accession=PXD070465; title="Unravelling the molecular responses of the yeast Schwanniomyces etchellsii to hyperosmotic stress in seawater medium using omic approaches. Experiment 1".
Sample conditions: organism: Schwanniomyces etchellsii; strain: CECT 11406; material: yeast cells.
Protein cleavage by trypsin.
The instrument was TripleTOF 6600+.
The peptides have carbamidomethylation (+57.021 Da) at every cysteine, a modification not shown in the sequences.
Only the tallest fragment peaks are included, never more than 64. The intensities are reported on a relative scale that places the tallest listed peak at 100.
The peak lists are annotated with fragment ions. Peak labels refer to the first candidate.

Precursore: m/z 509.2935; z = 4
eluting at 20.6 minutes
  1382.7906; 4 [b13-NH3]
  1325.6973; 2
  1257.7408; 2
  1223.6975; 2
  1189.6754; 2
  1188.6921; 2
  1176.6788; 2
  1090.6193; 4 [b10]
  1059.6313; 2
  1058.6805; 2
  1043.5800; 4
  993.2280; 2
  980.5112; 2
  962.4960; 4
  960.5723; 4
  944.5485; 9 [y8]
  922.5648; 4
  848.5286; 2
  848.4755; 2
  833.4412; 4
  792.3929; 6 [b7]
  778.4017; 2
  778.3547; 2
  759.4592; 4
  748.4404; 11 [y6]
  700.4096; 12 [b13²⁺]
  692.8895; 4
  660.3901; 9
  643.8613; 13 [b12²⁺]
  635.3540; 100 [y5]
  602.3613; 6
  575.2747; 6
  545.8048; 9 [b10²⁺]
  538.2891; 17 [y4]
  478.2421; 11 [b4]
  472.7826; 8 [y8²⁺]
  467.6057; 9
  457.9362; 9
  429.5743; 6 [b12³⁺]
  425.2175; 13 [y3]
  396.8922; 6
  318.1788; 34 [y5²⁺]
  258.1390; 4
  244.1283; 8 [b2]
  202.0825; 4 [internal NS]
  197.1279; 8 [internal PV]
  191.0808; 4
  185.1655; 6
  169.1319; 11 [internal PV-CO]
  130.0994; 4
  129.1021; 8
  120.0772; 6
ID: KDPHNSIGKIPVLPISYR (confidence 90%)
Molecular formula: C93H152N26O25 | Theoretical neutral mass: 2033.1422 Da | Bonds covered: 8 of 17 | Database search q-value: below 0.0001 | Observed mass: 2033.145 Da